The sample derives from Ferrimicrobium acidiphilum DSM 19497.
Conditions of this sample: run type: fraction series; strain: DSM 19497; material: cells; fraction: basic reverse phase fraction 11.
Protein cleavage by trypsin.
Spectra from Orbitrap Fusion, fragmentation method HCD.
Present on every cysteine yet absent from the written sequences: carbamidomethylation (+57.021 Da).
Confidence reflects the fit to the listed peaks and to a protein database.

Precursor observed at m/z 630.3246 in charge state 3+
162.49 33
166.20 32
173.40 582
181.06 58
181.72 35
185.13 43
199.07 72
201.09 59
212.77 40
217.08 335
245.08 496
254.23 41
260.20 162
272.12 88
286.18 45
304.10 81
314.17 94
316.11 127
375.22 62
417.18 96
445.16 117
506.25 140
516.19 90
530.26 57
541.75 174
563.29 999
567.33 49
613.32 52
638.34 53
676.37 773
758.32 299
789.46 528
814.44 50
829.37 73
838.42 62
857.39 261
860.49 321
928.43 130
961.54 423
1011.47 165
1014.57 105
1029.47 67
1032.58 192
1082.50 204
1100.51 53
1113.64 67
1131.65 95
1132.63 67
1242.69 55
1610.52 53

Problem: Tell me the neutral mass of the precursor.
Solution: The m/z less the proton mass (1.00728), all multiplied by 3, is 1887.952 Da.

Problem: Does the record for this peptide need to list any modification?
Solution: No modification to report.

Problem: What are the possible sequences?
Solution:
#1 DEAEALEVATAILGMDIK - almost certain

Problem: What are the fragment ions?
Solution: y5 (563.29), y6 (676.37), y7 (789.46), b2 (245.08), y9 (961.54), a2 (217.08), y8 (860.49), b7 (758.32), b8 (857.39), b11-H2O (1082.50), y10 (1032.58), b10-H2O (1011.47), y2 (260.20), b9 (928.43), b3 (316.11), b4 (445.16), y10-H2O (1014.57), LGMD internal (417.18), y11 (1131.65), EAL internal (314.17), b5 (516.19), AEA internal (272.12), GMD internal (304.10), y11-H2O (1113.64), b10 (1029.47), y3 (375.22), EA internal (201.09), b11 (1100.51), y16-NH3++ (814.44), TAI internal (286.18), AL internal (185.13)

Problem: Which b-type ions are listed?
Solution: b2, b3, b4, b5, b7, b8, b9, b10 and b11.

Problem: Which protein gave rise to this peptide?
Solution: Succinate--CoA ligase [ADP-forming] subunit beta (sucC, A0A0D8FTE7), residues 64 to 81.

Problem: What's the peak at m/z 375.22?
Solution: m/z 375.22, ion y3, the last 3 residues (DIK), charge 1+.